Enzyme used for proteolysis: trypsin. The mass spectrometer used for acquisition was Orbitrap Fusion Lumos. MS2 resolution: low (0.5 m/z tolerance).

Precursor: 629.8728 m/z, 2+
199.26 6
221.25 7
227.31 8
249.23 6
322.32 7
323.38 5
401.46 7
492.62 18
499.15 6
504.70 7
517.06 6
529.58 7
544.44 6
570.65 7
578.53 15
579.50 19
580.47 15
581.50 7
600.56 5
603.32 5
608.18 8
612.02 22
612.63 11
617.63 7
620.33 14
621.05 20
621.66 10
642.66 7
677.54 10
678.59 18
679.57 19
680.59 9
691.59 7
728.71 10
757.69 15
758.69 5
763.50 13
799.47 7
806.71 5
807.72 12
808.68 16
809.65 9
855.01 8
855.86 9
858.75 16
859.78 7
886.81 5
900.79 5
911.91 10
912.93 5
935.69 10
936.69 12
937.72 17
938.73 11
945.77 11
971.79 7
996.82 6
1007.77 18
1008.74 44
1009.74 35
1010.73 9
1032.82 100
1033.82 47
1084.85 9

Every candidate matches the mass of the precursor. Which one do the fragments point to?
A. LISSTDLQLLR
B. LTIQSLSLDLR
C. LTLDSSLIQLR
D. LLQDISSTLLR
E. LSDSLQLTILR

LISSTDLQLLR, listed as A. The counts of b and y ions that match are 12 for A, 3 for B, 5 for C, 8 for D and 6 for E.

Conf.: very strong
Annotated peaks:
227.31  b2
517.06  y9 2+
529.58  y4
617.63  b6
621.05  p-H2O 2+
642.66  y5
757.69  y6
758.69  y6 13C
858.75  y7
859.78  y7 13C
945.77  y8
971.79  b9
1032.82  y9
1033.82  y9 13C
1084.85  b10